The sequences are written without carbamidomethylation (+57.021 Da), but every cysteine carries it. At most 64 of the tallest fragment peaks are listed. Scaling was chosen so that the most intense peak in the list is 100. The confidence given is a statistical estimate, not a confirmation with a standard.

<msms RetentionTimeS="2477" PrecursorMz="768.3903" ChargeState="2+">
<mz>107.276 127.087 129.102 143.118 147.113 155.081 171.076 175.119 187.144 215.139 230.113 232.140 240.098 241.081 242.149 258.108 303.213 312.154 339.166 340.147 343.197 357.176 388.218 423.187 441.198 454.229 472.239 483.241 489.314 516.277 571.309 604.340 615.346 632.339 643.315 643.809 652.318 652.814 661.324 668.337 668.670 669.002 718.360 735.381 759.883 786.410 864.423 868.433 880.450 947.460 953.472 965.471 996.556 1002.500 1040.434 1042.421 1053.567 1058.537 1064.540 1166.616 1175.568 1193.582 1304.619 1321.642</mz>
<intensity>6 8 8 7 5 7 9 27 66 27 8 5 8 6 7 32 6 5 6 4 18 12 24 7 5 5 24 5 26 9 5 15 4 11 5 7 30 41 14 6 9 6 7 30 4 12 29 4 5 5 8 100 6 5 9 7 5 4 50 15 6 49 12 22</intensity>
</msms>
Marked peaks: 965.471 (y8) | 187.144 (a2) | 1064.540 (y9) | 1193.582 (y10) | 652.814 (y11-NH3^2) | 258.108 (int. QE) | 735.381 (y6) | 652.318 (y11-H2O^2) | 864.423 (y7) | 175.119 (y1) | 215.139 (b2) | 489.314 (y4) | 472.239 (b4) | 1321.642 (y11) | 343.197 (b3) | 604.340 (y5) | 661.324 (y11^2) | 1304.619 (y11-NH3) | 357.176 (int. QEV) | 240.098 (int. QE-H2O) | 230.113 (int. QE-CO) | 242.149 (int. LQ) | 718.360 (y6-NH3) | 303.213 (y2) | 1175.568 (y10-H2O) | 339.166 (int. QEV-H2O) | 947.460 (y8-H2O) | 483.241 (y8^2) | 454.229 (b4-H2O) | 571.309 (b5) | 759.883 (precursor-NH3^2)
Likeliest peptide: TLQEVTEMDSVKR 99%
PTMs: none | Formula: C63H110N18O24S | Calculated monoisotopic mass: 1534.7661 Da | Precursor error: -0.0 ppm | Backbone bonds with an ion: 10 of 12 | Precursor neutral mass: 1534.766 Da

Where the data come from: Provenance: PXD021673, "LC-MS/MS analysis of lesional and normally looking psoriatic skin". Sample from Homo sapiens. The protease used was trypsin. The fragmentation method was HCD, and the measurements were made on Q Exactive.